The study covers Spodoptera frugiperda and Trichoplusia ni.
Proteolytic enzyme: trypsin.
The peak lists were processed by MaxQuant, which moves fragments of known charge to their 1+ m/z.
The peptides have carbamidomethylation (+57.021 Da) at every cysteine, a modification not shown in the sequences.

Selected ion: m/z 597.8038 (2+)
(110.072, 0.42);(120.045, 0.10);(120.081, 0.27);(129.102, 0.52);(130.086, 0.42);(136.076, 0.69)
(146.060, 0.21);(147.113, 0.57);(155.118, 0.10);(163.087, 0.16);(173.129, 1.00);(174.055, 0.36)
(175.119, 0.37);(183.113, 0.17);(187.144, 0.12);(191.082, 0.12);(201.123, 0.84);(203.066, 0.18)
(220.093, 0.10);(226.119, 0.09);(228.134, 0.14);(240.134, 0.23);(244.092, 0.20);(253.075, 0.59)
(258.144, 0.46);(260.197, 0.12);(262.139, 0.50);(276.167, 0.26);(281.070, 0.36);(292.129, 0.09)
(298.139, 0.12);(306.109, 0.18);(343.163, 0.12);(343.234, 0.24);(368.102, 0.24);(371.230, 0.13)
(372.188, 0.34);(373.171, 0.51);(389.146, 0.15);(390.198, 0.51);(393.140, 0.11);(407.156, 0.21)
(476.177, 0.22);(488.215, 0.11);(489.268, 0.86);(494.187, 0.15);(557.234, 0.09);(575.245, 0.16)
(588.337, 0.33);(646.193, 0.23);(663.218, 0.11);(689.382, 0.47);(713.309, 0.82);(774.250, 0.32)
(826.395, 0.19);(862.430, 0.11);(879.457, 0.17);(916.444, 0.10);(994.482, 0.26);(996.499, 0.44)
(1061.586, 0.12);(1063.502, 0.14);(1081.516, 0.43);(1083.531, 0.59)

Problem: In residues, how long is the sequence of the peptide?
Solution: 10 residues.

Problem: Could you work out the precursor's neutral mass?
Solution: Computed: 1193.593 Da. Method: (m/z − 1.00728) × 2.

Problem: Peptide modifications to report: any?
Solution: Yes, it has oxidation to kynurenine on W4.

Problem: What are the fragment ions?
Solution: 173.129 -> a2 | 489.268 -> y4 | 201.123 -> b2 | 147.113 -> y1 | 129.102 -> y1-H2O | 390.198 -> y3 | 373.171 -> y3-NH3 | 262.139 -> y2 | 689.382 -> y6 | 1081.516 -> y9 | 130.086 -> y1-NH3 | 372.188 -> y3-H2O | 588.337 -> y5 | 994.482 -> y8 | 407.156 -> int(DW[Trp->Kynurenin]T) | 244.092 -> int(QD) | 203.066 -> int(SD) | 306.109 -> int(DW[Trp->Kynurenin]) | 183.113 -> b2-H2O | 879.457 -> y7 | 389.146 -> int(DW[Trp->Kynurenin]T-H2O) | 494.187 -> int(SDW[Trp->Kynurenin]T) | 1063.502 -> y9-H2O | 228.134 -> int(VQ) | 298.139 -> b3-H2O | 343.163 -> int(VQD) | 862.430 -> y7-NH3 | 393.140 -> int(SDW[Trp->Kynurenin]) | 488.215 -> b4-H2O | 916.444 -> b8-NH3 | 292.129 -> int(W[Trp->Kynurenin]T)

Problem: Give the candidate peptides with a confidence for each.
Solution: ISDW[Trp->Kynurenin]TVVQDK - 90%

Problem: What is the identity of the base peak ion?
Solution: The peak at m/z 173.129 belongs to a2, i.e. the first 2 residues (IS), charge 1+, minus CO.

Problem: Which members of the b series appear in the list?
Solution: b2.